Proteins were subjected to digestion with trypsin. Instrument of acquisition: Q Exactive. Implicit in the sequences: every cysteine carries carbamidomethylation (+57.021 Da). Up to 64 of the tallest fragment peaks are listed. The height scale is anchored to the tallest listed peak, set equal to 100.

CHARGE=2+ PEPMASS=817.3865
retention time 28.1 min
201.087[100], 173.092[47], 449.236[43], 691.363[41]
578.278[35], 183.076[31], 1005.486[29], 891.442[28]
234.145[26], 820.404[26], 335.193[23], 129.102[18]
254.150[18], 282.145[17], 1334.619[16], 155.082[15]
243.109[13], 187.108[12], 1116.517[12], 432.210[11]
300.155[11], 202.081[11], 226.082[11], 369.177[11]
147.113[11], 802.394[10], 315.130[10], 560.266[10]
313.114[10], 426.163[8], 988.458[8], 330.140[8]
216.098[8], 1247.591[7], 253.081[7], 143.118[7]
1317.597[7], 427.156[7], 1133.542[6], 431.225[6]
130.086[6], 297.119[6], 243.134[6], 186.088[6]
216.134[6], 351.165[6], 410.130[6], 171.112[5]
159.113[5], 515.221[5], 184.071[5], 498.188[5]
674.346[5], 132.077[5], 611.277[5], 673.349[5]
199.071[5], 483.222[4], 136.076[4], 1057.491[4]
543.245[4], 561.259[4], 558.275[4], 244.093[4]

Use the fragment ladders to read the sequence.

Precursor m/z 817.3865 at 2+ works out to 1632.758 Da neutral mass.

y ions, from the C-terminus, starting at water plus a proton (19.018):
y1 147.113: +128.095 = K
y2 234.145: +87.032 = S
y3 335.193: +101.048 = T
y4 449.236: +114.043 = N
y5 578.278: +129.042 = E
y6 691.363: +113.085 = L/I
y7 820.404: +129.041 = E
y8 891.442: +71.038 = A
y9 1005.486: +114.044 = N
y10 1133.542: +128.056 = Q
y11 1247.591: +114.049 = N
y12 1334.619: +87.028 = S
The gap from the last y ion to the whole peptide (MH+) is 299.15, which corresponds to a gap (could be L/I + W, in either order)

We read the b series from the N-terminus, starting from a proton (1.007):
b2 201.087: +200.080 = a gap (could be A + E, in either order)
b3 300.155: +99.068 = V

What the steps support is <gap 200.080>VSNQNAELENTSK; they leave the rest open. Each L may be isoleucine.

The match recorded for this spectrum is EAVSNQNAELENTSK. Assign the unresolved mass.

EA accounts for the 200.080 gap (calc. 200.080).
The peptide's calculated mass is 1632.759 Da.

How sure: secure, 99%
Interpreted peaks: 201.087 -> b2, 173.092 -> a2, 449.236 -> y4, 691.363 -> y6, 578.278 -> y5, 183.076 -> b2-H2O, 1005.486 -> y9, 891.442 -> y8, 234.145 -> y2, 820.404 -> y7, 335.193 -> y3, 129.102 -> y1-H2O, 282.145 -> b3-H2O, 1334.619 -> y12, 243.109 -> internal NQ, 187.108 -> internal VS, 1116.517 -> y10-NH3, 432.210 -> y4-NH3, 300.155 -> b3, 202.081 -> internal SN, 226.082 -> internal EN-H2O, 369.177 -> b4-H2O, 147.113 -> y1, 802.394 -> y7-H2O, 315.130 -> internal NAE, 560.266 -> y5-H2O, 988.458 -> y9-NH3, 330.140 -> internal SNQ, 216.098 -> internal NT, 1247.591 -> y11, 143.118 -> internal AV-CO, 1317.597 -> y12-NH3, 1133.542 -> y10, 431.225 -> y4-H2O, 130.086 -> y1-NH3, 297.119 -> internal NAE-H2O, 243.134 -> internal EL, 186.088 -> internal NA, 216.134 -> y2-H2O, 171.112 -> internal AV, 159.113 -> internal VS-CO, 184.071 -> internal SN-H2O, 611.277 -> b6-H2O, 673.349 -> y6-H2O, 483.222 -> b5-H2O, 558.275 -> y10-H2O 2+, 244.093 -> internal EN